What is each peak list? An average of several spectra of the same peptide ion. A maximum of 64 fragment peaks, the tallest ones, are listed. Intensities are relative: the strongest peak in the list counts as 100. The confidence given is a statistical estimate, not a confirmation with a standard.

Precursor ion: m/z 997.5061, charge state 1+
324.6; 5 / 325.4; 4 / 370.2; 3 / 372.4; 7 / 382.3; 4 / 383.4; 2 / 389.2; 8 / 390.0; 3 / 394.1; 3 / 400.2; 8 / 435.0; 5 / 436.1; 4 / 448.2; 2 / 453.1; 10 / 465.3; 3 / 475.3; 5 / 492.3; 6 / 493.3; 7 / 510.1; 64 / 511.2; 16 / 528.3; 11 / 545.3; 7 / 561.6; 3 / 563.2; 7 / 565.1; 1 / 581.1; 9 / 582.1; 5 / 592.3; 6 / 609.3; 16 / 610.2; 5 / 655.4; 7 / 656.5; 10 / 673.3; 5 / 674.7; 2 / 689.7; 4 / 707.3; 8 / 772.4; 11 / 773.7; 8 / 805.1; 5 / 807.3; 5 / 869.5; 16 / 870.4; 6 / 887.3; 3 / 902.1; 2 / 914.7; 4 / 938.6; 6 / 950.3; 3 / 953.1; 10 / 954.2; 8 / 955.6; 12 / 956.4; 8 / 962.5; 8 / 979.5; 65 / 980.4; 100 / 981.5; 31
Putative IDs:
#1 Q[Gln->pyro-Glu]NVQGVDVR (confidence 0.99)
Modifications: cyclisation to pyroglutamate on Q1
Formula: C41H68N14O15
Calculated monoisotopic mass: 996.4989 Da
Explained intensity: 56%
Protein: L-cystine-binding protein TcyJ (tcyJ, P0AEM9)
Taxon: Escherichia coli
Marked peaks:
- y3, 389.2
- y7, 772.4
- b4, 453.1
- b5, 510.1
- b6, 609.3
- y5-NH3, 528.3
- y8-NH3, 869.5
- prec-H2O, 979.5
- prec-NH3, 980.4
- b5 isotope, 511.2
- b6 isotope, 610.2
- y8-NH3 isotope, 870.4

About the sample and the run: The sample was sourced from Escherichia coli. Note that fragmentation was by CID. MS2 resolution: low (0.5 m/z tolerance).